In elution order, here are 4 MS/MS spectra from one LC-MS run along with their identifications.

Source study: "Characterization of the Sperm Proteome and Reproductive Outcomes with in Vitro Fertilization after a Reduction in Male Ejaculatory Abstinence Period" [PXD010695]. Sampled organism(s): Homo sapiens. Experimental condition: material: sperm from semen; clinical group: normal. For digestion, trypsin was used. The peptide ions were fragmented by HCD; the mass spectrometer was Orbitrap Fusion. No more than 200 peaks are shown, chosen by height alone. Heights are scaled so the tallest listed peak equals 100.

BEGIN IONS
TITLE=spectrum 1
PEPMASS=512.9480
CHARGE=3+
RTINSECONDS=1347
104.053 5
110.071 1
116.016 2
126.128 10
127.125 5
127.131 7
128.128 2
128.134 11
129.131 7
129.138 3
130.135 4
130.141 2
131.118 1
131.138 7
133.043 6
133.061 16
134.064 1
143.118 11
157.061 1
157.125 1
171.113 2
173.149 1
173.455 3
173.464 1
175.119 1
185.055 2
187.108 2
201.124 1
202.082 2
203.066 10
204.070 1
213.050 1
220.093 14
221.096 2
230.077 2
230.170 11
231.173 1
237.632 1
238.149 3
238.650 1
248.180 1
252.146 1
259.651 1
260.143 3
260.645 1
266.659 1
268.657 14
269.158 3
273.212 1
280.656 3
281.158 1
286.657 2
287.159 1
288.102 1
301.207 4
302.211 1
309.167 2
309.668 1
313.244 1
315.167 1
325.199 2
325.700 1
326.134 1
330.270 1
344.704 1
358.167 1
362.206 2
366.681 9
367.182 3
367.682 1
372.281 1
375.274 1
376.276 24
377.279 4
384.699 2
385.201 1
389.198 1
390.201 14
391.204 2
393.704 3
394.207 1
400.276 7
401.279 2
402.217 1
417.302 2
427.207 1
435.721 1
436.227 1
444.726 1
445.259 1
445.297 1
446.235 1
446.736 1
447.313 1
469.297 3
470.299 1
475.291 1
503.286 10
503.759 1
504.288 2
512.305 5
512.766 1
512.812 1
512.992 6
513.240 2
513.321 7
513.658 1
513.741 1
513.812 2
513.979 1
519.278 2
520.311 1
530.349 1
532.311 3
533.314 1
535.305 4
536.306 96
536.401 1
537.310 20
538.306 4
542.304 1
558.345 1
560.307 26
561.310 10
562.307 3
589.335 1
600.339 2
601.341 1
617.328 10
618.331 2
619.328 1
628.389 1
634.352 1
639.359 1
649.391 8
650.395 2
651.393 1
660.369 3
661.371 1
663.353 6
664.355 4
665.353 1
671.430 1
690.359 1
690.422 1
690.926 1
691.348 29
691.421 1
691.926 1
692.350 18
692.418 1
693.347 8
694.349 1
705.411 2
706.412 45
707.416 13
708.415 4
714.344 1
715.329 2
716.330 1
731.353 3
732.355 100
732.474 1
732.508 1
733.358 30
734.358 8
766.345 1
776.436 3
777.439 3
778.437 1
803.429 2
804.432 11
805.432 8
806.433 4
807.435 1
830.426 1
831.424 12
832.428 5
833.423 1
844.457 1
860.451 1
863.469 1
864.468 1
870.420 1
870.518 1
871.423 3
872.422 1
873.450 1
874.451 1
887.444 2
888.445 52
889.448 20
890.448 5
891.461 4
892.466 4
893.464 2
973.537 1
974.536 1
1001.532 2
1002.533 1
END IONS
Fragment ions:
* 732.355 = b(4)
* 536.306 = y(2)
* 888.445 = b(6)
* 706.412 = y(4)
* 733.358 = b(4) iso1
* 376.276 = y(1)
* 889.448 = b(6) iso1
* 537.310 = y(2) iso1
* 390.201 = b(1)
* 268.657 = y(2)^2
* 707.416 = y(4) iso1
* 831.424 = b(5)
* 128.134 = tag reporter
* 230.170 = whole tag
* 143.118 = int. GI-CO
* 126.128 = tag reporter
* 617.328 = b(3)
* 503.286 = b(2)
* 649.391 = y(3)
* 734.358 = b(4) iso2
* 127.131 = tag reporter
* 131.138 = tag reporter
* 129.131 = tag reporter
* 133.043 = Imm-C(cam)
* 890.448 = b(6) iso2
* 127.125 = tag reporter
* 832.428 = b(5) iso1
* 130.135 = tag reporter
* 708.415 = y(4) iso2
* 377.279 = y(1) iso1
* 129.138 = tag reporter
* 260.143 = y(2)-NH3^2
* 269.158 = y(2)^2 iso1
* 871.423 = b(6)-NH3
* 803.429 = a(5)
* 1001.532 = b(7)
* 230.077 = int. ND
* 715.329 = b(4)-NH3
* 391.204 = b(1) iso1
* 650.395 = y(3) iso1
* 325.199 = y(3)^2
* 202.082 = int. ND-CO
* 618.331 = b(3) iso1
* 171.113 = int. GI
* 519.278 = y(2)-NH3
* 504.288 = b(2) iso1
* 128.128 = tag reporter
* 362.206 = a(1)
* 130.141 = tag reporter
* 475.291 = a(2)
* 973.537 = a(7)
* 872.422 = b(6)-NH3 iso1
* 1002.533 = b(7) iso1
* 974.536 = a(7) iso1
* 714.344 = b(4)-H2O
* 589.335 = a(3)
* 860.451 = a(6)
* 231.173 = whole tag iso1
* 716.330 = b(4)-NH3 iso1
* 651.393 = y(3) iso2
* 260.645 = y(2)-NH3^2 iso1
* 325.700 = y(3)^2 iso1
Candidate peptides:
1. (+229.16)-C(+57.02)LNDVGIC(+57.02)K(+229.16) (firm)
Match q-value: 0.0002
Source protein: Beta-defensin 126 (DEFB126, Q9BYW3)
Organism: Homo sapiens

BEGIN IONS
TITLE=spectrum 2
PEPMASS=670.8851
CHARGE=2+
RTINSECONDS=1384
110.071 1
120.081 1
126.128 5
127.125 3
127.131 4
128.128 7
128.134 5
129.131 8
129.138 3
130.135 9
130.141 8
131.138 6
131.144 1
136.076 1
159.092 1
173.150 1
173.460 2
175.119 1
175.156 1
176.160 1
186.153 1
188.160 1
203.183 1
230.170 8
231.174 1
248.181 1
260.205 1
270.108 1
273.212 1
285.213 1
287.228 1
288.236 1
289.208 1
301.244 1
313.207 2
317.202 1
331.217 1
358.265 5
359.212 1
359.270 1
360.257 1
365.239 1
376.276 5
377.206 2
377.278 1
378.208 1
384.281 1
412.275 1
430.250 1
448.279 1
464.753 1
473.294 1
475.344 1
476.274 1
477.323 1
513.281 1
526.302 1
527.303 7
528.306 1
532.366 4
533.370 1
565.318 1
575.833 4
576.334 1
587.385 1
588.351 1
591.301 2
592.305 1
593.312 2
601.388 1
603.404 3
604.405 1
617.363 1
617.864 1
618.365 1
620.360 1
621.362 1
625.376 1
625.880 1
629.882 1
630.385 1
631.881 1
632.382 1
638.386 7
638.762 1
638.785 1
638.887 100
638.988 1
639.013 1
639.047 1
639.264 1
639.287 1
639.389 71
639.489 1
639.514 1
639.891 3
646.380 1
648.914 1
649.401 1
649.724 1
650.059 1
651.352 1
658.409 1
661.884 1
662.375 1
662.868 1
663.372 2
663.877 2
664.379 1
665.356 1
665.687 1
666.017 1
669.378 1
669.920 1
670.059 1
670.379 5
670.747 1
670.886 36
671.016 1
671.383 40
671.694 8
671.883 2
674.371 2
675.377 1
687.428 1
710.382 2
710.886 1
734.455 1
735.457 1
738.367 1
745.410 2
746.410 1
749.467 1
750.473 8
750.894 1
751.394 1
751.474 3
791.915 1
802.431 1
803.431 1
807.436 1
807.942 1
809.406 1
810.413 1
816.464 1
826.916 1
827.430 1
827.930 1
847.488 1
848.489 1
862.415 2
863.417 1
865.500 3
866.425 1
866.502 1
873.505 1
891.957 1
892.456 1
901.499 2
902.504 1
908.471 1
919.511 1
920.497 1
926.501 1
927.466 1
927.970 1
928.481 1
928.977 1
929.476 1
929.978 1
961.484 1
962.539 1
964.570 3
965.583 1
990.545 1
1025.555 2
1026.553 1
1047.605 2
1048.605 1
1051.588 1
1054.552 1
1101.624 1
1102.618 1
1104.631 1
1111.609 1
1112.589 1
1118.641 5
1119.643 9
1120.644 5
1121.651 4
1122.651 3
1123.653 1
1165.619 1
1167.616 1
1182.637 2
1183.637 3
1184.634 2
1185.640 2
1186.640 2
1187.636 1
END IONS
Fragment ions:
* 638.887 = p-CH4SO^2
* 671.383 = p^2 iso1
* 670.886 = p^2
* 130.135 = tag reporter
* 130.141 = tag reporter
* 230.170 = whole tag
* 129.131 = tag reporter
* 750.473 = y(5)
* 128.128 = tag reporter
* 527.303 = b(3)-CH4SO
* 131.138 = tag reporter
* 126.128 = tag reporter
* 376.276 = y(1)
* 128.134 = tag reporter
* 358.265 = y(1)-H2O
* 532.366 = y(3)
* 127.131 = tag reporter
* 129.138 = tag reporter
* 127.125 = tag reporter
* 603.404 = y(4)
* 865.500 = y(6)
* 964.570 = y(7)
* 751.474 = y(5) iso1
* 591.301 = b(3)
* 671.883 = p^2 iso2
* 901.499 = b(7)-CH4SO
* 377.206 = b(1)
* 674.371 = b(4)-CH4SO
* 745.410 = b(5)-CH4SO
* 528.306 = b(3)-CH4SO iso1
* 802.431 = b(6)-CH4SO
* 412.275 = b(2)-CH4SO
* 847.488 = y(6)-H2O
* 866.502 = y(6) iso1
* 475.344 = y(2)
* 662.375 = p-NH3^2
* 476.274 = b(2)
* 902.504 = b(7)-CH4SO iso1
* 661.884 = p-H2O^2
* 809.406 = b(5)
* 533.370 = y(3) iso1
* 738.367 = b(4)
* 377.278 = y(1) iso1
* 359.270 = y(1)-H2O iso1
* 592.305 = b(3) iso1
* 120.081 = Imm-F
* 803.431 = b(6)-CH4SO iso1
* 604.405 = y(4) iso1
* 675.377 = b(4)-CH4SO iso1
* 848.489 = y(6)-H2O iso1
* 866.425 = b(6)
* 231.174 = whole tag iso1
* 746.410 = b(5)-CH4SO iso1
* 448.279 = a(2)
* 378.208 = b(1) iso1
* 131.144 = tag reporter
* 810.413 = b(5) iso1
Candidate peptides:
1. (+229.16)-M(+15.99)VDFAGVK(+229.16) (good)
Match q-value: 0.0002
Source protein: Catechol O-methyltransferase (COMT, P21964)
Organism: Homo sapiens

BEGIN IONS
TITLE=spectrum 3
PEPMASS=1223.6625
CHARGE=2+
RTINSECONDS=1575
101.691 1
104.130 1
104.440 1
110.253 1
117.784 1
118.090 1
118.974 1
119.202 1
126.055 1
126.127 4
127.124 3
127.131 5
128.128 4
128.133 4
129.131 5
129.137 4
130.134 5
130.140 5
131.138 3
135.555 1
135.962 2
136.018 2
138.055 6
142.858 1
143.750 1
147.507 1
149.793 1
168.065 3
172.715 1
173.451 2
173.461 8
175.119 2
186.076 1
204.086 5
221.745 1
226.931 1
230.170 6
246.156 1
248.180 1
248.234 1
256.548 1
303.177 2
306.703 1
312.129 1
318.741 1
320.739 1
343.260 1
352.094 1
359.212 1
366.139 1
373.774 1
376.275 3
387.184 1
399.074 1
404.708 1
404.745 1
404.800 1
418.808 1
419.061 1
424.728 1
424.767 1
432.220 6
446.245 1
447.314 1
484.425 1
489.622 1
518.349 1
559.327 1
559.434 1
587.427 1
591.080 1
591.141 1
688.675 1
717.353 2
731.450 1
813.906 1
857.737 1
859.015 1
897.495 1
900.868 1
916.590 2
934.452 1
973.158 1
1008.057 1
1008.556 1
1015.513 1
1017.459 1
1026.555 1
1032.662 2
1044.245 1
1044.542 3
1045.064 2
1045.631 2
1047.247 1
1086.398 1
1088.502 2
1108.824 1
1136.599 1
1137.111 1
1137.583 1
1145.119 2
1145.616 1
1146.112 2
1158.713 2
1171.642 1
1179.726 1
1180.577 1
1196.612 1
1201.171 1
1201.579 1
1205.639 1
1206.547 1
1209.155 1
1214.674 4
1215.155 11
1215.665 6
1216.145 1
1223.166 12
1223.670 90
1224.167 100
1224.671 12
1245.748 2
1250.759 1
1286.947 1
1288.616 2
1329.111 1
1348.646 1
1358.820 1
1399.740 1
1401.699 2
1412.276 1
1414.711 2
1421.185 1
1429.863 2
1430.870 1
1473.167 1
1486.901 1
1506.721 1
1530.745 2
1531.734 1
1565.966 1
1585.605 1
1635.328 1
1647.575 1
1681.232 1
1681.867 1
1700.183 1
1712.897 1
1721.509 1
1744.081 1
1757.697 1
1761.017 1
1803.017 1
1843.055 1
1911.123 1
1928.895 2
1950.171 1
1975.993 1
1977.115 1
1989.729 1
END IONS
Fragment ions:
* 1224.167 = p^2 iso1
* 1223.670 = p^2
* 1224.671 = p^2 iso2
* 1215.155 = p-NH3^2
* 432.220 = y(4)
* 1215.665 = p-NH3^2 iso1
* 230.170 = whole tag
* 129.131 = tag reporter
* 130.140 = tag reporter
* 127.131 = tag reporter
* 130.134 = tag reporter
* 129.137 = tag reporter
* 126.127 = tag reporter
* 128.128 = tag reporter
* 128.133 = tag reporter
* 127.124 = tag reporter
* 131.138 = tag reporter
* 1045.631 = b(5)
* 916.590 = b(4)
* 1401.699 = y(14)
* 303.177 = y(3)
* 1429.863 = b(9)
* 1088.502 = y(11)
* 175.119 = y(1)
* 1245.748 = b(7)
* 1288.616 = y(13)
* 1158.713 = b(6)
* 717.353 = y(7)
* 1530.745 = y(15)
* 1136.599 = b(18)^2
* 1201.579 = y(12)
* 359.212 = b(1)
* 1358.820 = b(8)
* 1008.556 = b(15)^2 iso1
* 1843.055 = b(13)
* 1430.870 = b(9) iso1
* 1008.057 = b(15)^2
* 1017.459 = y(10)
* 1486.901 = b(10)
* 246.156 = y(2)
* 559.327 = b(3)
* 446.245 = b(2)
Candidate peptides:
1. (+229.16)-ESLK(+229.16)ELSLAGNELGDEGAR (firm)
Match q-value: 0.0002
Source protein: Ribonuclease inhibitor (RNH1, P13489)
Organism: Homo sapiens

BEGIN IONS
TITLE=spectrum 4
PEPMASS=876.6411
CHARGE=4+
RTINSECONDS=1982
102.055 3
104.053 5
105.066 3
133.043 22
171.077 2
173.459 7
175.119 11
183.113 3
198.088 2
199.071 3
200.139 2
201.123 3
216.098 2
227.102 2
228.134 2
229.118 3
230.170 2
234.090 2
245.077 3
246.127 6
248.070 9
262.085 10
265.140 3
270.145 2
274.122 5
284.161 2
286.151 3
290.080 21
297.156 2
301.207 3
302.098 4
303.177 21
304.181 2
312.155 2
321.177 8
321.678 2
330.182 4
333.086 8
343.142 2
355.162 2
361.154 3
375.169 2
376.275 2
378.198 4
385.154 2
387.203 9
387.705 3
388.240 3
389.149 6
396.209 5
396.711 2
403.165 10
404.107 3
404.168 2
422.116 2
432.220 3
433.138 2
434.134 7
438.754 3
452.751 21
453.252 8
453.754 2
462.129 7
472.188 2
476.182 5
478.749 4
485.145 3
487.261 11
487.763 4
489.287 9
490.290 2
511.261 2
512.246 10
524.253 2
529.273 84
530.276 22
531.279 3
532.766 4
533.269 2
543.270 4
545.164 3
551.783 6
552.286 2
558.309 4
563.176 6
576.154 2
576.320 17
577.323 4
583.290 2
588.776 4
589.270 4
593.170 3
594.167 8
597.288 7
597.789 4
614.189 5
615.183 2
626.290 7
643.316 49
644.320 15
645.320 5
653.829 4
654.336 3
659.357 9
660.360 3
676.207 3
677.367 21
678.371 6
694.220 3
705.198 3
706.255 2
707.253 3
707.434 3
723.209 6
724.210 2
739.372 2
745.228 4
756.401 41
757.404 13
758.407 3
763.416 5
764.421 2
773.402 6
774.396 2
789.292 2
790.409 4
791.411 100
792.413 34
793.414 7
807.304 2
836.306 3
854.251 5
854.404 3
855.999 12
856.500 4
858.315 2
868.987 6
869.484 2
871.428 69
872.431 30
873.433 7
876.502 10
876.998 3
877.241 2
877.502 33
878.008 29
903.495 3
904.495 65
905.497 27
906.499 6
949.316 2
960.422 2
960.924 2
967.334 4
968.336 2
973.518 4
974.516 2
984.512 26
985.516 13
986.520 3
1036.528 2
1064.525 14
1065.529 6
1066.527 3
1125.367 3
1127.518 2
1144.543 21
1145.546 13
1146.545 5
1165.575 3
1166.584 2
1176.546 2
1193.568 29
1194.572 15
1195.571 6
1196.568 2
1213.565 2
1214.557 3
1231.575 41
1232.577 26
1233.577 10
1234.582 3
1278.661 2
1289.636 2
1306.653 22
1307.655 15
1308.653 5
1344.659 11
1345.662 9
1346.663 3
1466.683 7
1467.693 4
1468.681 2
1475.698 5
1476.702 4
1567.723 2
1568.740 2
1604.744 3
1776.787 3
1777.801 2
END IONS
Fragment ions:
* 791.411 = b(6)
* 529.273 = y(4)
* 871.428 = y(7)
* 904.495 = b(7)
* 643.316 = y(5)
* 1231.575 = y(10)
* 756.401 = y(6)
* 792.413 = b(6) iso1
* 872.431 = y(7) iso1
* 1193.568 = b(9)
* 905.497 = b(7) iso1
* 984.512 = y(8)
* 1232.577 = y(10) iso1
* 133.043 = Imm-C(cam)
* 1306.653 = b(10)
* 530.276 = y(4) iso1
* 1144.543 = y(9)
* 303.177 = y(2)
* 290.080 = int. C(+57.02)E
* 677.367 = b(5)
* 576.320 = b(4)
* 644.320 = y(5) iso1
* 1194.572 = b(9) iso1
* 1307.655 = b(10) iso1
* 1064.525 = b(8)
* 757.404 = y(6) iso1
* 1145.546 = y(9) iso1
* 985.516 = y(8) iso1
* 1344.659 = y(11)
* 175.119 = y(1)
* 1233.577 = y(10) iso2
* 403.165 = int. IC(+57.02)E
* 512.246 = y(4)-NH3
* 262.085 = int. C(+57.02)T
* 876.502 = a(7)
* 659.357 = b(5)-H2O
* 248.070 = int. SC(+57.02)
* 1345.662 = y(11) iso1
* 489.287 = b(3)
* 333.086 = int. C(+57.02)GD
* 462.129 = int. C(+57.02)GDE
* 793.414 = b(6) iso2
* 873.433 = y(7) iso2
* 434.134 = int. TC(+57.02)GD
* 1466.683 = b(11)
* 626.290 = y(5)-NH3
* 906.499 = b(7) iso2
* 678.371 = b(5) iso1
* 1065.529 = b(8) iso1
* 246.127 = int. IC(+57.02)-CO
* 1195.571 = b(9) iso2
* 389.149 = int. C(+57.02)ID
* 773.402 = b(6)-H2O
* 763.416 = a(6)
* 645.320 = y(5) iso2
* 274.122 = int. IC(+57.02)
* 1308.653 = b(10) iso2
* 1475.698 = y(12)
* 476.182 = int. SC(+57.02)ID
* 104.053 = Imm-M
* 1146.545 = y(9) iso2
* 577.323 = b(4) iso1
* 1476.702 = y(12) iso1
* 1467.693 = b(11) iso1
* 558.309 = b(4)-H2O
* 302.098 = int. GDE
* 286.151 = y(2)-NH3
* 986.520 = y(8) iso2
* 201.123 = int. LS
* 1346.663 = y(11) iso2
* 432.220 = y(3)
* 1165.575 = a(9)
* 388.240 = b(2)
* 531.279 = y(4) iso2
* 1234.582 = y(10) iso3
* 854.404 = y(7)-NH3
* 758.407 = y(6) iso2
* 245.077 = int. DE
* 1604.744 = y(13)
* 1214.557 = y(10)-NH3
* 102.055 = Imm-E
* 301.207 = b(1)
* 229.118 = int. ID
* 265.140 = y(4)^2
* 183.113 = int. LS-H2O
* 361.154 = int. LSC(+57.02)
* 660.360 = b(5)-H2O iso1
* 1776.787 = y(15)
* 1066.527 = b(8) iso2
* 404.107 = int. C(+57.02)TC(+57.02)-H2O
* 216.098 = int. TN
* 1777.801 = y(15) iso1
* 304.181 = y(2) iso1
* 200.139 = int. NI-CO
* 1567.723 = b(12)
* 1036.528 = a(8)
* 1213.565 = y(10)-H2O
* 739.372 = y(6)-NH3
* 1289.636 = b(10)-NH3
* 355.162 = int. PEQ
* 230.170 = whole tag
* 375.169 = int. LC(+57.02)T
* 234.090 = int. C(+57.02)T-CO
* 228.134 = int. NI
* 1176.546 = b(9)-NH3
* 422.116 = int. C(+57.02)TC(+57.02)
* 511.261 = y(4)-H2O
* 490.290 = b(3) iso1
* 343.142 = int. LSC(+57.02)-H2O
* 1568.740 = b(12) iso1
* 1278.661 = a(10)
* 764.421 = a(6) iso1
* 404.168 = int. IC(+57.02)E iso1
* 227.102 = int. PE
* 1166.584 = a(9) iso1
* 1127.518 = y(9)-NH3
* 385.154 = int. IC(+57.02)E-H2O
* 198.088 = int. TN-H2O
* 433.138 = int. GDEM
* 1196.568 = b(9) iso3
Candidate peptides:
1. (+229.16)-ASTSTNIC(+57.02)ELC(+57.02)TC(+57.02)GDEMLSC(+57.02)IDLNPEQR (firm)
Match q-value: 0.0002